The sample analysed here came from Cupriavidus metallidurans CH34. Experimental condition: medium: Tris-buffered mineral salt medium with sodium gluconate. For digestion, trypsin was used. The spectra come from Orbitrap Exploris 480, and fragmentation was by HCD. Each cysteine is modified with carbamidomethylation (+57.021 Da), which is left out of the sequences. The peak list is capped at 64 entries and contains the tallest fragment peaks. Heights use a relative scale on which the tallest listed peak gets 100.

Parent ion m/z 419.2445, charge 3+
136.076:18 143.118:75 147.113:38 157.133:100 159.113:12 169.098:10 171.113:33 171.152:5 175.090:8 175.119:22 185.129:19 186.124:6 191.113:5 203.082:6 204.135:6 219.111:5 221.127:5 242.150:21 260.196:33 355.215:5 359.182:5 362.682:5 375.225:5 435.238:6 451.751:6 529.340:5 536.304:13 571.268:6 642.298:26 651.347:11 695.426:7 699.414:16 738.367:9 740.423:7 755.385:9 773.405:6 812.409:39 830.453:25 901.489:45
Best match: ALGLAMARPDLK (0.99)
Elemental formula: C55H98N16O15S | Calculated mass: 1254.7118 Da | Intensity explained: 62% | Cleavages seen: 8 of 11 | Protein: Phosphonopyruvate decarboxylase (ppd, Q1LMD8) | Species: Cupriavidus metallidurans | Measured neutral mass: 1254.712 Da | Order not fixed by the main ion series: A1-L2, A7-P9
Fragment matches:
143.12  internal-LG-CO
147.11  y1
157.13  a2
171.11  internal-LG
185.13  b2
242.15  b3
260.20  y2
375.23  y3
536.30  y10++
699.41  y6
830.45  y7
901.49  y8